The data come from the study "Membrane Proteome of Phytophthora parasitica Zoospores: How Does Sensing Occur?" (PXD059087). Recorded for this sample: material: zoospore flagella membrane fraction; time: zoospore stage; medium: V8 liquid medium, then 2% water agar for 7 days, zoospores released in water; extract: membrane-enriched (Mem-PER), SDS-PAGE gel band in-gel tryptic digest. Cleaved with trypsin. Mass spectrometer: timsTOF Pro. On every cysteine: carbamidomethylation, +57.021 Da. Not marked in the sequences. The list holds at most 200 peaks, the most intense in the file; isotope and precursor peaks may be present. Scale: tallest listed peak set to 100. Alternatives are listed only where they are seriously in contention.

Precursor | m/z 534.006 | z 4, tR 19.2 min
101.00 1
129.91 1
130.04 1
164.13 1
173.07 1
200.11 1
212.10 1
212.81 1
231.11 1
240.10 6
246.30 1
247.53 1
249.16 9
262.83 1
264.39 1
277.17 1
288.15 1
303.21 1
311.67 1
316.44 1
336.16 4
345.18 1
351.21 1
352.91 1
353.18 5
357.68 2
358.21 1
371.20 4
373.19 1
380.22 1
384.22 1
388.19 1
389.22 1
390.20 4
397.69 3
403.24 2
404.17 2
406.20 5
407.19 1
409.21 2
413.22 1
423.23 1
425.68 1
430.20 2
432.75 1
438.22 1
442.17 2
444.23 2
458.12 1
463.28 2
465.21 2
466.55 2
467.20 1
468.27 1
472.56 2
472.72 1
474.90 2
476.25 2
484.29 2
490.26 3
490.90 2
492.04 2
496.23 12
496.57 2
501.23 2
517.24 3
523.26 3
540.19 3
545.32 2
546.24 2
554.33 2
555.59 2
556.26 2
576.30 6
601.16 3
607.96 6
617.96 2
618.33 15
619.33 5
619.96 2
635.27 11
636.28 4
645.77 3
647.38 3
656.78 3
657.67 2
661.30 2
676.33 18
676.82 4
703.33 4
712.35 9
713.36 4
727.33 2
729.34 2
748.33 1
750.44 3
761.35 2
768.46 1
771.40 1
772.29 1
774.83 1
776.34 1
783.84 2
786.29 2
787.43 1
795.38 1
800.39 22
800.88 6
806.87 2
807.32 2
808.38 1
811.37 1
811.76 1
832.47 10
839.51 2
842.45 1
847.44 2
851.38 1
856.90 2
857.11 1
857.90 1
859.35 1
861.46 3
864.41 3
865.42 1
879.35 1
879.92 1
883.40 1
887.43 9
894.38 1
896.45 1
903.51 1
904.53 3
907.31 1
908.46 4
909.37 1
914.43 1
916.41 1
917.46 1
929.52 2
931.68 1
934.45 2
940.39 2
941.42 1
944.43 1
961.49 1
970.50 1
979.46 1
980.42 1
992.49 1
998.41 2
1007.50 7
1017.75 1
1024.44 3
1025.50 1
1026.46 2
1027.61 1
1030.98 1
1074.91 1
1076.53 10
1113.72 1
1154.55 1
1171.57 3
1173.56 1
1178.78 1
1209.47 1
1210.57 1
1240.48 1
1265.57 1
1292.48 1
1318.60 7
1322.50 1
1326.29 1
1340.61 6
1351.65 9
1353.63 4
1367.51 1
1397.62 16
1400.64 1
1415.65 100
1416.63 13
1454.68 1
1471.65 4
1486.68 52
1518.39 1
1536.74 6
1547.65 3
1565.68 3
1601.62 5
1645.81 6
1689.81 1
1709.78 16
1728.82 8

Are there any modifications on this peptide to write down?
Yes. Present: oxidation on M8.

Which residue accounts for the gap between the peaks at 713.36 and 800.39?
The match is serine (S): gap 87.03, residue mass 87.03.

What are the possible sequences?
YLEQLAPM(ox)FHSSHSVNEK (confidence 99%)

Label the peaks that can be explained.
1415.65: y12
1486.68: y13
800.39: y7
1709.78: y15-H2O
1397.62: y12-H2O
496.23: y13+++
887.43: y8
249.16: a2
1351.65: y12-CH4SO
1318.60: y11
576.30: y5
406.20: b3
353.18: internal LEQ-H2O
390.20: y3
371.20: internal LEQ
713.36: y6
517.24: b4-NH3
1171.57: y10
864.41: y15++
472.56: y12+++
619.96: b16+++
388.19: b3-H2O
1154.55: y10-NH3

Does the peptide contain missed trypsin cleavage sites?
Missed sites: 0.